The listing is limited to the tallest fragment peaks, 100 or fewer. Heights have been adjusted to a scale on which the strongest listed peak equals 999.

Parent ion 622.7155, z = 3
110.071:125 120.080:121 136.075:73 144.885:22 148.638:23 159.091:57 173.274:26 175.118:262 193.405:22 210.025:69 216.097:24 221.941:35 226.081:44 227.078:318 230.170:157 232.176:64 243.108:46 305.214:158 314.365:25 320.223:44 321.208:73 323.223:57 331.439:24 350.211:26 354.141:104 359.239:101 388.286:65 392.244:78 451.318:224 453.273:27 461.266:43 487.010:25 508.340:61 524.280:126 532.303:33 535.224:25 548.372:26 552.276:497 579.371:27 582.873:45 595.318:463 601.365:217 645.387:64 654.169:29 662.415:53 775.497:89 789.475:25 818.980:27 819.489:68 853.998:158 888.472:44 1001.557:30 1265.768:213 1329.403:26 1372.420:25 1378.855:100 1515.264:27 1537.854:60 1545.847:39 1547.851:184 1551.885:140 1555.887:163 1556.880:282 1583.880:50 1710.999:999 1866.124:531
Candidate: [TMTpro]-QK[TMTpro]LTADLEALR
Confidence: 90%
Chemical formula: C70[13C]14H146N18[15N]4O24
Theoretical neutral mass: 1865.1231 Da
Explained intensity: 22%
Backbone bonds with an ion: 6 of 10
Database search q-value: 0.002
Precursor neutral mass: 1865.125 Da
Order not fixed by the main ion series: Q1-K2, T4-D6, A9-L10
What each peak is:
  175.118 y1
  359.239 y3
  601.365 y5
  888.472 y8
  1001.557 y9
  1265.768 b6
  1378.855 b7
  1866.124 precursor
  305.214 whole tag

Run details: Proteolysis was carried out with trypsin. Mass spectrometer used: Orbitrap Exploris 480. Where isotope peaks gave a fragment's charge, it was converted to its singly charged m/z.